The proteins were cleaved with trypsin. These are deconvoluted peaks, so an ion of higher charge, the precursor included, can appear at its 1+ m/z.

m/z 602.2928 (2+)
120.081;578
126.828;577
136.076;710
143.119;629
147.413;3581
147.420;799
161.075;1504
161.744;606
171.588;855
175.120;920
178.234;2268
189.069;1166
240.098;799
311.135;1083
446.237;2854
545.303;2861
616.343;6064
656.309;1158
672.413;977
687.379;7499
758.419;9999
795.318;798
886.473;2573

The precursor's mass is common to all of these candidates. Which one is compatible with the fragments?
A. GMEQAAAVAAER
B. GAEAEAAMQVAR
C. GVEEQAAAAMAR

The answer is A. A count of matched b and y ions gives 8 for A, 1 for B and 1 for C.

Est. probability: 0.99
Marked peaks: a2 161.075 | y1 175.120 | b2 189.069 | y4 446.237 | y5 545.303 | y6 616.343 | y7 687.379 | y8 758.419 | y9 886.473